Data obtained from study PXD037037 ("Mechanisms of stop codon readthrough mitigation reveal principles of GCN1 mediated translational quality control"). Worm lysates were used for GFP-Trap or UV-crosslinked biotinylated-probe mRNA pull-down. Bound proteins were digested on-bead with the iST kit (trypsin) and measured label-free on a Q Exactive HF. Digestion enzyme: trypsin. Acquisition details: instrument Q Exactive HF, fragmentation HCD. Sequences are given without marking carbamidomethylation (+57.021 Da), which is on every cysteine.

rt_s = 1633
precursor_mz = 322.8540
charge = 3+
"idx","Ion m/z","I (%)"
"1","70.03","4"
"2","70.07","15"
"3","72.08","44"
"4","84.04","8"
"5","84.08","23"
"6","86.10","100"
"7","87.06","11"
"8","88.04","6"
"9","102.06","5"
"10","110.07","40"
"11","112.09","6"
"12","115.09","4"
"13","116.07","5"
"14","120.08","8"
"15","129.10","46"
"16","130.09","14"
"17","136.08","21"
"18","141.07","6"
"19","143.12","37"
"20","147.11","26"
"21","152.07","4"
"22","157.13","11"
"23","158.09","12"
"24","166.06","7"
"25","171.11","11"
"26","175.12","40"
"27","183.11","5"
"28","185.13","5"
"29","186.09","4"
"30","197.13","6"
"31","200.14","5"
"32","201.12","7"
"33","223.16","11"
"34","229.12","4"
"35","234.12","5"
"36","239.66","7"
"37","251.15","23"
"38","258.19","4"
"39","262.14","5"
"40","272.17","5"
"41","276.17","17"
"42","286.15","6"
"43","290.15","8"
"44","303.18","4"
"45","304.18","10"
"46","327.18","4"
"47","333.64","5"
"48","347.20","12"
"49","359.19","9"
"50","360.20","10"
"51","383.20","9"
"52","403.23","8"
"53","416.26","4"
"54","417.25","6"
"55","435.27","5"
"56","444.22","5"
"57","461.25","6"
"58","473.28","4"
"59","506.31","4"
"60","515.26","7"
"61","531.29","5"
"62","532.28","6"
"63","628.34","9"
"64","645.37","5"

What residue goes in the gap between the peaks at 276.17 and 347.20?
They sit 71.03 apart, and that matches alanine (A) (residue mass 71.04).

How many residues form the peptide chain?
The peptide has 9 residues.

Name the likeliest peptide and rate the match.
1. ALHIANATR, 99%

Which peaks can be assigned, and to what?
imm(L/I)	86.10
imm(N)	87.06
imm(H)	110.07
imm(R-NH3)	112.09
a2	157.13
y1-NH3	158.09
y1	175.12
b2	185.13
y2	276.17
b3-H2O	304.18
y3	347.20
y7-NH3^2+	383.20
b4	435.27
y4-NH3	444.22
y4	461.25
b5	506.31
y5-NH3	515.26
y5	532.28
y6-NH3	628.34
y6	645.37

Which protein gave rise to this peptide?
Aldehyde dehydrogenase domain-containing protein (alh-1, Q20780, Caenorhabditis elegans), residues 449 to 457.

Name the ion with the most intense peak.
For m/z 86.10, the assignment is imm(L/I): the immonium ion of leucine or isoleucine.

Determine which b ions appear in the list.
b2, b4 and b5.

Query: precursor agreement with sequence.
Compared with the calculated m/z (322.8542), the error amounts to -0.5 ppm.